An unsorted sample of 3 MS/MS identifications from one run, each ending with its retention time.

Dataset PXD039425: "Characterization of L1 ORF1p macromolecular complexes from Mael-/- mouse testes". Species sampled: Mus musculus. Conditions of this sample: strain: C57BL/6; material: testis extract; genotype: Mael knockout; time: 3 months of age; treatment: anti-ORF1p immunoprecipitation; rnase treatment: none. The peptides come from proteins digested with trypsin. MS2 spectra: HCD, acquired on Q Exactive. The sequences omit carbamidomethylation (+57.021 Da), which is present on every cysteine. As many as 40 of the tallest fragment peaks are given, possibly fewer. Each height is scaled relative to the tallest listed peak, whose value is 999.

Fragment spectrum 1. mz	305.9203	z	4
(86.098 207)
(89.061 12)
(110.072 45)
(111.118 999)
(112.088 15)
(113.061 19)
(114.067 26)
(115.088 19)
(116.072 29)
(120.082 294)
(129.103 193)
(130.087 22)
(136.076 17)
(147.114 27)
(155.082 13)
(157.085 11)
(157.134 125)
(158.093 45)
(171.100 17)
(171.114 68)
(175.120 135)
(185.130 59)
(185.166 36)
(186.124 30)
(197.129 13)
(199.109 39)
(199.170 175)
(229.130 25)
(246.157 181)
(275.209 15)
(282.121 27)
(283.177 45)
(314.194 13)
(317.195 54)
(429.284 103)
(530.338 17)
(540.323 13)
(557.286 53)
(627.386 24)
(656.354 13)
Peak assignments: immonium H = 110.072; immonium R-NH3 = 112.088; immonium F = 120.082; y_1-NH3+ = 158.093; y_1+ = 175.120; y_2-NH3+ = 229.130; y_2+ = 246.157; internal-GSH = 282.121; y_3+ = 317.195; b_5+ = 557.286; b_6+ = 656.354
Peptide call: FKGSHVFTAAR (0.99)
Recorded at 20.1 min

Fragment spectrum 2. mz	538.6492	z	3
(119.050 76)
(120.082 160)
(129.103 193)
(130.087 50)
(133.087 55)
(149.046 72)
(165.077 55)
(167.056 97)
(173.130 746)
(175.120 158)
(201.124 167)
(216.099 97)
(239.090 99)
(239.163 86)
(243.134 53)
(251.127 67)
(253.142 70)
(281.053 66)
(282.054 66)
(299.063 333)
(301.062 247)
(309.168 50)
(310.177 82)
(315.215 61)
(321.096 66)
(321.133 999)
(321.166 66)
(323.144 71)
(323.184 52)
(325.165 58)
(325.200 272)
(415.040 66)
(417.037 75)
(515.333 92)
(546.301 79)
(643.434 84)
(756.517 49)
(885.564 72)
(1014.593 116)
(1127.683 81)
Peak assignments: a_2+ = 173.130; y_1+ = 175.120; b_2+ = 201.124; y_4+ = 515.333; y_5+ = 643.434; y_6+ = 756.517; y_7+ = 885.564; y_8+ = 1014.593; y_9+ = 1127.683
Peptide call: SLASQLEEIKLQVR (0.99)
Recorded at 33.5 min

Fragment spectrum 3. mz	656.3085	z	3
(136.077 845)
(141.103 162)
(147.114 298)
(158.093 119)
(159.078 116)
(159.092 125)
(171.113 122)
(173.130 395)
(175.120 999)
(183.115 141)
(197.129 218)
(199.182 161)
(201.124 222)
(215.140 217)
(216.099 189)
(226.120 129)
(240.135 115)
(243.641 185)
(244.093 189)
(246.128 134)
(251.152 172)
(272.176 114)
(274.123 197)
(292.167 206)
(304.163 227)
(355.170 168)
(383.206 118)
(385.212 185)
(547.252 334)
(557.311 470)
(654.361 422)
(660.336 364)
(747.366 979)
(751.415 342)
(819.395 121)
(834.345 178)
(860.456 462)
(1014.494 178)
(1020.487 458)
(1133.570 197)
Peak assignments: y_1-NH3+ = 158.093; internal-LS-CO = 173.130; y_1+ = 175.120; internal-LS-H2O = 183.115; internal-LS = 201.124; internal-SQ = 216.099; internal-NE = 244.093; internal-LC-CO = 246.128; internal-LC = 274.123; y_2+ = 304.163; y_4+ = 547.252; y_5+ = 660.336; y_6+ = 747.366; b_7+ = 834.345; y_7+ = 860.456; y_8+ = 1020.487; y_9+ = 1133.570
Peptide call: SKNECSQLCLSLNEER (0.99)
Recorded at 26.3 min